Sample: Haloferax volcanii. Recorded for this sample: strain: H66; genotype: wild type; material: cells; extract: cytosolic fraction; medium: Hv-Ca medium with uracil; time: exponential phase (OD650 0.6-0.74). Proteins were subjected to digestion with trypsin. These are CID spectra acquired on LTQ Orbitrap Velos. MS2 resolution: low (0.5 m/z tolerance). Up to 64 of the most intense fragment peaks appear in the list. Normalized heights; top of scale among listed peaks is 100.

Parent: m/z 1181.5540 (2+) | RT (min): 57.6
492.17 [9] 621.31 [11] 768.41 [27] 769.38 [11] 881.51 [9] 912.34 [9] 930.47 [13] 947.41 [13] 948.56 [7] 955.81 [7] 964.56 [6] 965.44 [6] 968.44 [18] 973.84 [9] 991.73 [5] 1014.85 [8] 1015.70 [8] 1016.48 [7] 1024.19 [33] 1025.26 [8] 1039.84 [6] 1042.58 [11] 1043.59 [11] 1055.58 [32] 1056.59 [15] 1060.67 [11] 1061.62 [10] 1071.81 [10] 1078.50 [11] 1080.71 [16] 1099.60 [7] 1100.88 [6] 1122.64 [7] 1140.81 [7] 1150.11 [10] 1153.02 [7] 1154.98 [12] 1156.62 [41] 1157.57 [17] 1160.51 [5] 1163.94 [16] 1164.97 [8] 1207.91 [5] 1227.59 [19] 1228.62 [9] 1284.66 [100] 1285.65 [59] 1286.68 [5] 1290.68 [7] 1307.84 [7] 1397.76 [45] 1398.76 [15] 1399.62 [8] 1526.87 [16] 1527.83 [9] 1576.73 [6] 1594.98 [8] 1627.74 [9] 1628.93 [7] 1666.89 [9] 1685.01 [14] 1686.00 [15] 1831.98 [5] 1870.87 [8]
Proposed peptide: TTITNM[+15.9949]GTELGATSSLFETDEK
Assignment confidence: 0.99
Modified residues: oxidation on M6
Elemental formula: C98H160N24O41S
Theoretical neutral mass: 2361.0894 Da
Share of listed intensity explained: 76%
Cleavages seen: 17 of 21
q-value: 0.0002
Residues whose order the peaks leave open: T19-K22
Assigned peaks: 1284.66 = y(12), 1285.65 = y(12) M+1, 1397.76 = y(13), 1156.62 = y(10), 1024.19 = y(19) 2+, 1055.58 = y(9), 768.41 = y(6), 1227.59 = y(11), 968.44 = y(8), 1157.57 = y(10) M+1, 1080.71 = y(20) 2+, 1526.87 = y(14), 1056.59 = y(9) M+1, 1686.00 = y(16) M+1, 1398.76 = y(13) M+1, 1685.01 = y(16), 947.41 = b(9)-H2O, 769.38 = y(6) M+1, 1060.67 = b(10)-H2O, 1078.50 = b(10), 621.31 = y(5), 1071.81 = y(20)-H2O 2+, 1627.74 = y(15), 1228.62 = y(11) M+1, 973.84 = y(18) 2+, 1666.89 = y(16)-H2O, 1527.83 = y(14) M+1, 881.51 = y(7), 492.17 = y(4), 1870.87 = b(18), 1594.98 = b(16), 1307.84 = b(13), 1628.93 = y(15) M+1, 1290.68 = b(13)-NH3, 965.44 = b(9), 1576.73 = b(16)-H2O, 964.56 = y(18)-H2O 2+, 1831.98 = y(17)